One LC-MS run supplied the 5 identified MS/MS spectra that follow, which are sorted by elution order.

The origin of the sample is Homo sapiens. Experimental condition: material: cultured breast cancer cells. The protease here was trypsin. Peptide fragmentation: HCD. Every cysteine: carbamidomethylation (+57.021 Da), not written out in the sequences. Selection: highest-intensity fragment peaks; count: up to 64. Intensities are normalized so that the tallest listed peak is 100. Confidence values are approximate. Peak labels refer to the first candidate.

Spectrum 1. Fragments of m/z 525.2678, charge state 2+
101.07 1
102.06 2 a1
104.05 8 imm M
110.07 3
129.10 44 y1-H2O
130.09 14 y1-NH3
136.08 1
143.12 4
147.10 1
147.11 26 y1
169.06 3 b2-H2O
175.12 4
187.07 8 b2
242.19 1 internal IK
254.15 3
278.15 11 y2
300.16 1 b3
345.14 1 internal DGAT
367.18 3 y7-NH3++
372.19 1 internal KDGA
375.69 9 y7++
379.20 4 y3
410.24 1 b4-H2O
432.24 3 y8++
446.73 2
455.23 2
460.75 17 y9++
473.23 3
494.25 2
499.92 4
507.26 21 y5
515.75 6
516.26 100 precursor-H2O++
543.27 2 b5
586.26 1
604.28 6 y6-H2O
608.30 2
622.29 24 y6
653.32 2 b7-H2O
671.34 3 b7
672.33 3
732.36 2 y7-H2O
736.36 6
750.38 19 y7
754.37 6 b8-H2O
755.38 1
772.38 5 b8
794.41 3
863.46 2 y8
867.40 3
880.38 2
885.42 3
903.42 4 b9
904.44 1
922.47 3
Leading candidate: EGIKDGATMK
Probability: 0.99
Modified residues: none
Chemical formula: C43H76N12O16S
Intensity explained: 85%
Neutral mass: 1048.521 Da

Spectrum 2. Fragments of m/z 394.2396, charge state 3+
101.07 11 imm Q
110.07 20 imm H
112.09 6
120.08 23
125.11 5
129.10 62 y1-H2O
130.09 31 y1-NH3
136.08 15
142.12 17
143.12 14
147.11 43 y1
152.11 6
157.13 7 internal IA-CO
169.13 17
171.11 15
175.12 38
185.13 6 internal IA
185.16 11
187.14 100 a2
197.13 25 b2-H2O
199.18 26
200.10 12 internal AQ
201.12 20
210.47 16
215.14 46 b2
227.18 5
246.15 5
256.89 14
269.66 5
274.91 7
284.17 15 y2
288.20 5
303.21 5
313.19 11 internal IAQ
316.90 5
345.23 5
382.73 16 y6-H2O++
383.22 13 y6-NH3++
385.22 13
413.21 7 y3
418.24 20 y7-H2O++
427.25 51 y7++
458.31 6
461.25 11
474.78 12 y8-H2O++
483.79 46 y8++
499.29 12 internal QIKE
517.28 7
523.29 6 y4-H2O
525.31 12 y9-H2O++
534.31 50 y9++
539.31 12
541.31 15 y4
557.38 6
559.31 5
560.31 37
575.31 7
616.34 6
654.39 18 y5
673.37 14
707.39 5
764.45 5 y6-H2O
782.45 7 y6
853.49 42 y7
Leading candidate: LTIAQIKEHK
Probability: 0.99
Modified residues: none
Chemical formula: C53H93N15O15
Intensity explained: 64%
Neutral mass: 1179.697 Da

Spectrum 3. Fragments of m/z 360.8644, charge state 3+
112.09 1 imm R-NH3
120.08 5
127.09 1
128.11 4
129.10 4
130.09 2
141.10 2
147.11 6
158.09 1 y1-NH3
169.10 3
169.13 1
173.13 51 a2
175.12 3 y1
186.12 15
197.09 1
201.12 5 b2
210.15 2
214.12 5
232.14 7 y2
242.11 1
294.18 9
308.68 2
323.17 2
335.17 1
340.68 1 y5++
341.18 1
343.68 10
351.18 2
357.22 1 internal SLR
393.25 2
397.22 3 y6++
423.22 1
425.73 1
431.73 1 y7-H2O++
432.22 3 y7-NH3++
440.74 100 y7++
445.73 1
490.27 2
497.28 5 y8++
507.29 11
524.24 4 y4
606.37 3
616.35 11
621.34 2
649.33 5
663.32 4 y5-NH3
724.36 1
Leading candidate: SISLRYEGR
Probability: 0.99
Modified residues: none
Chemical formula: C46H77N15O15
Intensity explained: 61%
Neutral mass: 1079.571 Da

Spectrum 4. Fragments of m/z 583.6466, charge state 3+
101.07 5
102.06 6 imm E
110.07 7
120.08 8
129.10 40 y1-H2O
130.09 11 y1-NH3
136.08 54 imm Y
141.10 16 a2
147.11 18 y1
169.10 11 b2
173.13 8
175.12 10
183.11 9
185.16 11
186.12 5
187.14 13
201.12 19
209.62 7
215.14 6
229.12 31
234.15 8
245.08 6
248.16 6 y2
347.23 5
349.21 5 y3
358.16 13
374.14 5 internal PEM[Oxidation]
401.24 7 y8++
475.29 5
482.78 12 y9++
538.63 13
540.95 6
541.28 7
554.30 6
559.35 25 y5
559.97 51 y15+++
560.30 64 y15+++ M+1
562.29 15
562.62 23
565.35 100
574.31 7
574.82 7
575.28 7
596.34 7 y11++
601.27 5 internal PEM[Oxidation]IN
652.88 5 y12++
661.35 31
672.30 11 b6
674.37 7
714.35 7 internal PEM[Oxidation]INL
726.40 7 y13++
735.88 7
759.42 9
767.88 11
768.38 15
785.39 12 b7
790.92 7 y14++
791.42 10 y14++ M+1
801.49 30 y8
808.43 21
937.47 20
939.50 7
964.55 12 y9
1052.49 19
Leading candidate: APEM[Oxidation]INLYGGKPITTK
Probability: 0.99
Modified residues: oxidation on M4
Chemical formula: C78H129N19O24S
Intensity explained: 46%
Neutral mass: 1747.918 Da

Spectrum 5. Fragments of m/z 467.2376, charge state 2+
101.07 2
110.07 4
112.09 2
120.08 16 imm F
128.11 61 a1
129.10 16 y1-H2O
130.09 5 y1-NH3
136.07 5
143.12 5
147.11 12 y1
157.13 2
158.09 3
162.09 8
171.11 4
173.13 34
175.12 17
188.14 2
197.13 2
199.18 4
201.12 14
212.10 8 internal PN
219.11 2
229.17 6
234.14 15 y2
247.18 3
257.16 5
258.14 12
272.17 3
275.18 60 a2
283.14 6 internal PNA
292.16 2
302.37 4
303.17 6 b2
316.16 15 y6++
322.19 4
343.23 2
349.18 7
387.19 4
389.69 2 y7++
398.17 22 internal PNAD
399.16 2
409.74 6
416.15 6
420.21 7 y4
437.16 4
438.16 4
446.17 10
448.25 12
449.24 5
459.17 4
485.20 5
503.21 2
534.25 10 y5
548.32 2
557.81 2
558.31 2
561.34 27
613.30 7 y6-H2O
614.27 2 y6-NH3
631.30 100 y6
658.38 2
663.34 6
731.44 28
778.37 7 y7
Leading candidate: [Acetyl]-LFPNADSK
Probability: 0.99
Modified residues: acetylation on the N-terminus
Chemical formula: C42H64N10O14
Intensity explained: 56%
Neutral mass: 932.461 Da